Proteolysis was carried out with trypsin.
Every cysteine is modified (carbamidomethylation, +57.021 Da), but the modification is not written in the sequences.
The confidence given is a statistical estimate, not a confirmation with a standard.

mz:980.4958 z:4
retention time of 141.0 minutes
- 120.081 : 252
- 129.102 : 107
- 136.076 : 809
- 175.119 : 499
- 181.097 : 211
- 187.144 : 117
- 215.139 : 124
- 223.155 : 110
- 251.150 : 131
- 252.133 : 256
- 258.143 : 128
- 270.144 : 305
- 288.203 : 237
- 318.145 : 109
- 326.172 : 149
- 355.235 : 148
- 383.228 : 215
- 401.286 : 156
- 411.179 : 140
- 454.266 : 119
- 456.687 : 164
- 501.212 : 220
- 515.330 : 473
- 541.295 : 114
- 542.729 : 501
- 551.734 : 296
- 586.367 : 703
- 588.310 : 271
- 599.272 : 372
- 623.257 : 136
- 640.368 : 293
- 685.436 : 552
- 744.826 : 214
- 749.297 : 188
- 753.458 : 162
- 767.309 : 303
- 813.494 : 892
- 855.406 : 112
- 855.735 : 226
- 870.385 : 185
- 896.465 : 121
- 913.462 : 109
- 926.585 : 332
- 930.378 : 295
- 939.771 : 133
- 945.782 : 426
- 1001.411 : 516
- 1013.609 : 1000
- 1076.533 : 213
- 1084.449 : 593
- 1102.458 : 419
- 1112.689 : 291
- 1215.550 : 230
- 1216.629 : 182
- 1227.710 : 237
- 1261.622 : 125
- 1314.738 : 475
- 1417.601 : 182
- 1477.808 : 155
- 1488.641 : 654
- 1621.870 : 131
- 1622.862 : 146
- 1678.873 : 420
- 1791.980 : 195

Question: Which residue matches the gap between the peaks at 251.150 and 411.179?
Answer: The gap comes to 160.029. The residue that fits is cysteine (C) with carbamidomethylation, residue mass 160.031.

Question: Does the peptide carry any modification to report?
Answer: None.

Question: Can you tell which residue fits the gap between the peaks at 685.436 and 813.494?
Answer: The two peaks differ by 128.058; this matches glutamine (Q), residue mass 128.059.

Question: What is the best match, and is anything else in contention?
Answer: HICPDGSYATLSDAPTAITGVIGGSYSDVSIQVANLLR, 99%

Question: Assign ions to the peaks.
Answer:
136.076 → imm(Y)
175.119 → y1
187.144 → internal TL-CO
215.139 → internal TL
223.155 → a2
251.150 → b2
252.133 → internal APT-H2O
258.143 → internal TGV
270.144 → internal APT
288.203 → y2
383.228 → internal PTAI
401.286 → y3
411.179 → b3
456.687 → b8-H2O^2
501.212 → b9^2
515.330 → y4
541.295 → internal PTAITG
542.729 → b10-H2O^2
551.734 → b10^2
586.367 → y5
599.272 → b11-H2O^2
623.257 → b5
685.436 → y6
744.826 → b14^2
749.297 → b7-H2O
767.309 → b7
813.494 → y7
870.385 → b17-H2O^2
926.585 → y8
930.378 → b8
1001.411 → b9
1013.609 → y9
1084.449 → b10-H2O
1102.458 → b10
1112.689 → y10
1215.550 → b11
1227.710 → y11
1314.738 → y12
1417.601 → b13
1477.808 → y13
1488.641 → b14
1621.870 → y15
1622.862 → y15 M+1
1678.873 → y16
1791.980 → y17

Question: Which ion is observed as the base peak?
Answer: Identity of m/z 1013.609: y9 - the last 9 residues (SIQVANLLR), charge 1+.

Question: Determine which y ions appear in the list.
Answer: y1, y2, y3, y4, y5, y6, y7, y8, y9, y10, y11, y12, y13, y15, y16 and y17.